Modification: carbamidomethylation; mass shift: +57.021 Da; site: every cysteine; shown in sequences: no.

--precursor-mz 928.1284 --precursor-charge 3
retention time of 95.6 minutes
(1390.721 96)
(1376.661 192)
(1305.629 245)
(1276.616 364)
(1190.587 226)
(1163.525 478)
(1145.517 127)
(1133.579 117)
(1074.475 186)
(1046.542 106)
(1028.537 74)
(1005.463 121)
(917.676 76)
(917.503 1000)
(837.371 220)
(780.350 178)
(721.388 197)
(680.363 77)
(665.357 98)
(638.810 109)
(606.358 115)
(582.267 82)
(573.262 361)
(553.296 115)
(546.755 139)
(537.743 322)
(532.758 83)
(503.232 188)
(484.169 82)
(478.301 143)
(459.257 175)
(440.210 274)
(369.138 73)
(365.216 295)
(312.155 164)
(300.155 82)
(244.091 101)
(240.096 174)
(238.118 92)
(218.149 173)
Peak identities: 218.149 is y2+ +AK; 365.216 is y3+ +F; 478.301 is y4+ +I; 606.358 is y5+ +Q; 721.388 is y6+ +D; 917.503 is y8+ +PV; 459.257 is y8++; 1046.542 is y9+ +E; 1133.579 is y10+ +S; 1190.587 is y11+ +G; 1305.629 is y12+ +D; 1376.661 is y13+ +A; 1028.537 is y9-H2O+; 240.096 is b2-NH3+; 369.138 is b3-NH3+; 484.169 is b4-NH3+; 780.350 is b7-NH3+; 837.371 is b8-NH3+; 1005.463 is b10-NH3+; 503.232 is b10-NH3++; 546.755 is b11-NH3++; 1163.525 is b12-NH3+; 582.267 is b12-NH3++; 1276.616 is b13-NH3+; 638.810 is b13-NH3++; 244.091 is internal-DQ; 300.155 is internal-LAD; 312.155 is internal-PVD; 440.210 is internal-PVDQ; 553.296 is internal-PVDQI
Shortlist:
* QQEDKPAGPASALLADGSEPVDQIFAK: 90%
Molecular formula: C121H192N32O43 | Bonds covered: 11 of 26 | Protein: Putative dihem cytochrome c (NITMOv2_3642, A0A0K2GGR8) | Location: 309-335 | Protein's organism: Nitrospira moscoviensis

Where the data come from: Material from Nitrospira moscoviensis was analysed. Digestion was done with trypsin. Run on Q Exactive.